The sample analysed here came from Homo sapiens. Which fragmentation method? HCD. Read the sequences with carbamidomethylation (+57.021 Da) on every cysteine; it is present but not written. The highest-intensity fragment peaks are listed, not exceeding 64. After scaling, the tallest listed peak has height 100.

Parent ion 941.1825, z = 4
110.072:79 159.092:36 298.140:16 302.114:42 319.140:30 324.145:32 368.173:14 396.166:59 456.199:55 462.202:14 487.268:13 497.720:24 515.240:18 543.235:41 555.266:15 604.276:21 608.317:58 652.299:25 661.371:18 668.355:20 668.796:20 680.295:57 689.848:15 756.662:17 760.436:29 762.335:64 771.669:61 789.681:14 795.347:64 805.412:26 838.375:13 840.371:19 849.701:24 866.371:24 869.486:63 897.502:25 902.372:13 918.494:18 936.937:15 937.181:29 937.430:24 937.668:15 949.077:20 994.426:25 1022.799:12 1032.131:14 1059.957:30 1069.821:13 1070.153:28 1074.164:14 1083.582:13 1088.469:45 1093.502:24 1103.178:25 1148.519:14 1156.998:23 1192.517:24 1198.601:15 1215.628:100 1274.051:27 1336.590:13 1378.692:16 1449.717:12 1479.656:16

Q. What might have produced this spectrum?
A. {"(pyro)-QFHFHWGAVNEGGSEHTVDGHAYPAELHLVHWN": 0.99}

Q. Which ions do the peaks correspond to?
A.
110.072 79 H immonium
159.092 36 W immonium
298.140 16 internal PAE
302.114 42 y2-NH3
319.140 30 y2
324.145 32 internal HW
368.173 14 a3
396.166 59 b3
456.199 55 y3
462.202 14 b7++
487.268 13 ?
497.720 24 b8++
515.240 18 a4
543.235 41 b4
555.266 15 y4
604.276 21 b10++
608.317 58 y10++
652.299 25 a5
661.371 18 internal PAELHL
668.355 20 y5
668.796 20 b11++
680.295 57 b5
689.848 15 y11++
756.662 17 ?
760.436 29 ?
762.335 64 ?
771.669 61 b21+++
789.681 14 ?
795.347 64 b22+++
805.412 26 y6
838.375 13 a6
840.371 19 ?
849.701 24 b23+++
866.371 24 b6
869.486 63 ?
897.502 25 ?
902.372 13 ?
918.494 18 y7
936.937 15 ?
937.181 29 ?
937.430 24 ?
937.668 15 ?
949.077 20 ?
994.426 25 b8
1022.799 12 ?
1032.131 14 b28+++
1059.957 30 b19++
1069.821 13 b29+++
1070.153 28 b29+++ isotope
1074.164 14 ?
1083.582 13 ?
1088.469 45 b20++
1093.502 24 b9
1103.178 25 ?
1148.519 14 ?
1156.998 23 b21++
1192.517 24 b22++
1198.601 15 y10-NH3
1215.628 100 y10
1274.051 27 b23++
1336.590 13 b11
1378.692 16 y11
1449.717 12 y12
1479.656 16 ?

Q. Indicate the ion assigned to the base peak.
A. The ion at m/z 1215.628 is y10, corresponding to the last 10 residues (PAELHLVHWN), charge 1+.

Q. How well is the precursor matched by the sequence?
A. The error is +0.6 ppm relative to the theoretical m/z of 941.1819.

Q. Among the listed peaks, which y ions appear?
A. y2, y3, y4, y5, y6, y7, y10, y11 and y12.

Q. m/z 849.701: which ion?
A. mz=849.701; ion=b23+++; description=the first 23 residues (QFHFHWGAVNEGGSEHTVDGHAY), charge 3+